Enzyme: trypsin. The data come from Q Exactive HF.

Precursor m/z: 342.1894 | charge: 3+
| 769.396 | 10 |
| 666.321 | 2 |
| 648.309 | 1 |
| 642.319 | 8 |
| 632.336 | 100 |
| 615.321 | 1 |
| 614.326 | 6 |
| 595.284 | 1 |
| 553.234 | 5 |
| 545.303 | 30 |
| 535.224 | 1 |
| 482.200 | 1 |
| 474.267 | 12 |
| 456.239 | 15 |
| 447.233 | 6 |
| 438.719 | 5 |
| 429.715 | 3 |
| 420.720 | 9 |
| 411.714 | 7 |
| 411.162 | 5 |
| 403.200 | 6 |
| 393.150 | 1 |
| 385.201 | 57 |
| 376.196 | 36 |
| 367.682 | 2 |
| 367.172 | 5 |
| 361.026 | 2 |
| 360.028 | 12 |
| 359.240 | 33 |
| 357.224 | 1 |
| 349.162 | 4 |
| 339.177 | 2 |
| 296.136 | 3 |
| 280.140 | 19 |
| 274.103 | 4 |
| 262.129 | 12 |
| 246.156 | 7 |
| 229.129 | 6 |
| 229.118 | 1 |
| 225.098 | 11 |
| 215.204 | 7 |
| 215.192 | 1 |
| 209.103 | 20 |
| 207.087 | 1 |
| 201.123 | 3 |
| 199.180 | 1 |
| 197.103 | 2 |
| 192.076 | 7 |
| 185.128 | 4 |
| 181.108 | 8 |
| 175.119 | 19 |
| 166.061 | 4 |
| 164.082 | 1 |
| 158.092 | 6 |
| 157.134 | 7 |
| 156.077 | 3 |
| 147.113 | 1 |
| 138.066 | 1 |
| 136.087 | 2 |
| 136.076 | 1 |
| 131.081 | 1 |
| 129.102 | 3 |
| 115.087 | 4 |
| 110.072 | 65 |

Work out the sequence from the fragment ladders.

With m/z 342.1894 and charge 3+, the precursor has a neutral mass of 1023.546 Da.

y series from the C-terminal end, starting value H2O + H+ (19.018):
y1 175.119: +156.101 = R
y2 246.156: +71.037 = A
y3 359.240: +113.084 = L/I
y4 474.267: +115.027 = D
y5 545.303: +71.036 = A
y6 632.336: +87.033 = S
y7 769.396: +137.060 = H
Gap between the last y ion and the whole peptide (MH+): 255.16 = maybe R + V; order not shown

The b ladder begins at 1.007 (a proton) and is read from the N-terminus:
b2 185.128: +184.121 = maybe A + L/I; order not shown
b? 666.321: +481.193 = residues left unassigned
Interval from the last b ion to the full peptide (MH+ less H2O): 340.22 = residues left unassigned

Given the precursor mass, the b ion at 185.128 and the y ion at 769.396 break bonds that are 71.04 apart: A

Reading, N- to C-terminus: <184.121>AHSADLAR (unresolved stretches are given as masses). Leu and Ile weigh the same, so both are written L.

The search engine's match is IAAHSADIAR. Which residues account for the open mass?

184.121 = IA (calculated 184.121)
Peptide mass: 1023.546 Da (calculated).

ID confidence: firm
Assigned peaks: Imm-H 110.072, a2 157.134, y1-17 158.092, y1 175.119, int. AH-28 181.108, b2 185.128, int. HS-28 197.103, int. DI-28 201.123, int. HS-18 207.087, int. AH 209.103, int. HS 225.098, int. DI 229.118, y2-17 229.129, y2 246.156, int. SAD 274.103, int. AAH 280.140, int. AHS 296.136, y3 359.240, int. AAHS 367.172, y7-18^2 376.196, y7^2 385.201, int. HSAD 411.162, y8-18^2 411.714, y8^2 420.720, y9-18^2 447.233, y9^2 456.239, y4 474.267, y5 545.303, y6-18 614.326, y6 632.336, b7-18 648.309, b7 666.321, y7 769.396